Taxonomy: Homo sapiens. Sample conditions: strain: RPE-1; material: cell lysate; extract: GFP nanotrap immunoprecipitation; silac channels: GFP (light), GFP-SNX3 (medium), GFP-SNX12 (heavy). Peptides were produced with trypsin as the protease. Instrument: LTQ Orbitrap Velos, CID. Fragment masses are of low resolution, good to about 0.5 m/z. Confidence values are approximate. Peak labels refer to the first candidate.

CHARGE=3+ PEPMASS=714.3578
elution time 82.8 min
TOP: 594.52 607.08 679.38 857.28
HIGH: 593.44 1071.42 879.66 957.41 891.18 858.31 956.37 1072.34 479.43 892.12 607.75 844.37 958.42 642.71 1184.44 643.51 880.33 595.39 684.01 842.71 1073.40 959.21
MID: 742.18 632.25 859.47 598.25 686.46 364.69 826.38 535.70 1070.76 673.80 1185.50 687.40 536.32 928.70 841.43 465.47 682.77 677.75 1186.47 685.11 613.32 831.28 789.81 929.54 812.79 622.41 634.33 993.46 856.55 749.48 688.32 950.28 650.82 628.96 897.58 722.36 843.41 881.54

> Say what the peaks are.
613.32 y5, 742.18 y6 +E, 857.28 y7 +D, 956.37 y8 +V, 1071.42 y9 +D, 1184.44 y10 +L, 844.37 b8, 957.41 b9 +I, 479.43 b9++, 535.70 b10++ +L, 593.44 b11++ +D, 642.71 b12++ +V, 879.66 b16++, 826.38 b8-H2O, 858.31 y7 iso1, 958.42 b9 iso1, 1072.34 y9 iso1

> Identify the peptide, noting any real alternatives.
VK(+8)LDHDGAILDVDEDDVEK(+8) (99%)

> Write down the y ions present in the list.
y5, y6, y7, y8, y9 and y10.

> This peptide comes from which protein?
Unconventional myosin-XVIIIa (MYO18A, Q92614), residues 380 to 398.